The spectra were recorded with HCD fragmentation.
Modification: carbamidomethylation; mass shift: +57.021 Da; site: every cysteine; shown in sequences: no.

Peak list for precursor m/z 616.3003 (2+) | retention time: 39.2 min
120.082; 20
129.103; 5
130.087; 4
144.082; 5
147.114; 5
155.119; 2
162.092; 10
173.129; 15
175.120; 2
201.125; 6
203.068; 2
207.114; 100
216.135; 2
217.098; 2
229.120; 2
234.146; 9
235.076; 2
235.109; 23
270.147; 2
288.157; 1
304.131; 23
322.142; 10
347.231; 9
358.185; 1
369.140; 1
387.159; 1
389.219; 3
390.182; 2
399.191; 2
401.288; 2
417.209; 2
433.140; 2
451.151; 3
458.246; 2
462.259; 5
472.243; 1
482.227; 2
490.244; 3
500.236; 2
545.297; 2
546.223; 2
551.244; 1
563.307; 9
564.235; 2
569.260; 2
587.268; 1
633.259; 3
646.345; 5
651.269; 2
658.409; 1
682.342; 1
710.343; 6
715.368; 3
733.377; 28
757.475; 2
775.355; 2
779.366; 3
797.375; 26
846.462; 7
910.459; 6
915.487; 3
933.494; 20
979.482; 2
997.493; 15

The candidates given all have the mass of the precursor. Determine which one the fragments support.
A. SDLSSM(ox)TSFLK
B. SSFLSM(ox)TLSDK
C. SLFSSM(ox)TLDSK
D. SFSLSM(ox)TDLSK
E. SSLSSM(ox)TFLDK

Chosen: D (SFSLSM(ox)TDLSK). Counting the matched b and y ions gives 2 for A, 8 for B, 8 for C, 12 for D and 2 for E.

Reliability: 0.99
Interpreted peaks:
120.082 immonium F
129.103 y1-H2O
130.087 y1-NH3
147.114 y1
173.129 internal-SL-CO
201.125 internal-SL
207.114 a2
216.135 y2-H2O
217.098 b2-H2O
229.120 internal-DL
234.146 y2
235.076 internal-SM(ox)
235.109 b2
270.147 internal-SLS-H2O
288.157 internal-SLS
304.131 b3-H2O
322.142 b3
347.231 y3
390.182 y7-H2O++
399.191 y7++
451.151 internal-SM(ox)TD
462.259 y4
490.244 y9-H2O++
545.297 y5-H2O
563.307 y5
646.345 y6-CH4SO
710.343 y6
733.377 y7-CH4SO
779.366 y7-H2O
797.375 y7
846.462 y8-CH4SO
910.459 y8
933.494 y9-CH4SO
979.482 y9-H2O
997.493 y9